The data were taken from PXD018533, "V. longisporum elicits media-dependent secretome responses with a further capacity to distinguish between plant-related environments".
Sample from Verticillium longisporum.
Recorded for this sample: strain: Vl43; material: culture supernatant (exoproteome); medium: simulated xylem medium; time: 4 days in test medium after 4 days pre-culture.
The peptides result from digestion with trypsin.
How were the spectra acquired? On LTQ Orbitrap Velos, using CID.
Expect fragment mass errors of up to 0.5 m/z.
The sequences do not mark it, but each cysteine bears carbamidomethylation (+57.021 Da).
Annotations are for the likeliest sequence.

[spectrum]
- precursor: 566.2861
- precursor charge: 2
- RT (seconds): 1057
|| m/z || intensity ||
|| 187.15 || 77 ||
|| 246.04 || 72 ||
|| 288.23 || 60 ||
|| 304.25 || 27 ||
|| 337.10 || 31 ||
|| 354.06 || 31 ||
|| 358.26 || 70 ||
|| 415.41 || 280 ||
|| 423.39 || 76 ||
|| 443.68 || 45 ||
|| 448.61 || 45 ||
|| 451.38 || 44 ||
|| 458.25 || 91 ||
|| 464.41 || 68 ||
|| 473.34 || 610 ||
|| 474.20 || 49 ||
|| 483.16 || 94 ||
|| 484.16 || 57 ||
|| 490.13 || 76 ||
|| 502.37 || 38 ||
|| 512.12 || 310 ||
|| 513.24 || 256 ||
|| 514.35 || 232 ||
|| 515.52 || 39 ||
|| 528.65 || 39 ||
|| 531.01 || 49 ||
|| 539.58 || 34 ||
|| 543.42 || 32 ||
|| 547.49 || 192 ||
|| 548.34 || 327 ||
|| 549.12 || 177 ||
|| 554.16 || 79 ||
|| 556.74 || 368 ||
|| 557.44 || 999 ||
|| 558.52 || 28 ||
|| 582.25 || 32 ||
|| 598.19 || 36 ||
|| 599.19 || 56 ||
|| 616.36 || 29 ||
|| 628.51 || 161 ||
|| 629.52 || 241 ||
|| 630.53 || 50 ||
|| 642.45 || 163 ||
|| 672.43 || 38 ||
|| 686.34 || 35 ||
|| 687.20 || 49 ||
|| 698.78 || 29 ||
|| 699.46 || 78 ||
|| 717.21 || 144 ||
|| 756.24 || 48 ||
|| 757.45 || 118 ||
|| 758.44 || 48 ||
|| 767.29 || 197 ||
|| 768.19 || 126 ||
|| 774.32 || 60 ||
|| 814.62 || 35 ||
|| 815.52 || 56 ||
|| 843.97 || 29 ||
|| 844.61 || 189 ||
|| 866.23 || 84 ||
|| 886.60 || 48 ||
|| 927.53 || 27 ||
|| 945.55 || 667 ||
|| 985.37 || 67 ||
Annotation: y3 +PNK (358.26) | y4 +G (415.41) | y7 +GGL (642.45) | y8 +D (757.45) | y9 +S (844.61) | y10 +T (945.55) | y10++ (473.34) | b2 +SV (187.15) | b3 +T (288.23) | b6 +SDG (547.49) | b8 +GL (717.21) | b9 +G (774.32) | y10-H2O (927.53) | b8-H2O (699.46) | parent-H2O++ (557.44) | y8 13C (758.44)
Proposed peptides:
1) SVTSDGGLGPNK (99%)
Modified residues: none; Molecular formula: C46H78N14O19; Monoisotopic mass: 1130.5568 Da; Precursor error: +0.8 ppm; Cleavages seen: 7 of 11; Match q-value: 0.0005; Protein match: 6-phosphogluconolactonase like protein (HYQ45_004681, A0A8I2ZSI1); Protein's organism: Verticillium longisporum; Precursor neutral mass: 1130.558 Da; Stretches of unproven order: S1-V2, G7-L8, P10-K12